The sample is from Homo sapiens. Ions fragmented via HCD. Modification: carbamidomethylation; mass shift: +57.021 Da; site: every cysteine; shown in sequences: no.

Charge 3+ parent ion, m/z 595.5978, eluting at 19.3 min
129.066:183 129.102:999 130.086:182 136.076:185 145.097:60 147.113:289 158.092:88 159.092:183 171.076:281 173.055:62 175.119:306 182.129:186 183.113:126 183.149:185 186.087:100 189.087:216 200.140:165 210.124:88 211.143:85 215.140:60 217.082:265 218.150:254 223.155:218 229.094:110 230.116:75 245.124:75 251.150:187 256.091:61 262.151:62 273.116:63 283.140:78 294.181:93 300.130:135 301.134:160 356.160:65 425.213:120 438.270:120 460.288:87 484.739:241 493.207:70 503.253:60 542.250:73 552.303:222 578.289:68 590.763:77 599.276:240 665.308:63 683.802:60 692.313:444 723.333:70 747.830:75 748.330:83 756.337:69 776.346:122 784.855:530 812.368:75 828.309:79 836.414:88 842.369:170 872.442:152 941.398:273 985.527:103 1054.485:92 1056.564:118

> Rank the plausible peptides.
TDGQWNDRNCLYSR [99%]

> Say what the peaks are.
784.855 y12++; 692.313 y10++; 175.119 y1; 217.082 b2; 484.739 y7++; 599.276 y9++; 189.087 a2; 136.076 imm(Y); 159.092 imm(W); 842.369 y13++; 776.346 y12-NH3++; 425.213 y3; 158.092 y1-NH3; 748.330 y11-NH3++ iso1; 590.763 y9-NH3++; 245.124 y2-NH3; 747.830 y11-NH3++; 812.368 y6; 542.250 y8++; 756.337 y11++; 262.151 y2; 256.091 b3-H2O; 683.802 y10-NH3++

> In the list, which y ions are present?
y1, y2, y3, y6, y7, y8, y9, y10, y11, y12 and y13.

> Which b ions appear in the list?
b2.

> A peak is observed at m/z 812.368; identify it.
m/z: 812.368 | Ion: y6 | Description: the last 6 residues (NCLYSR), charge 1+

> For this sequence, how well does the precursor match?
m/z calculated: 595.5972. Resulting error: +1.1 ppm.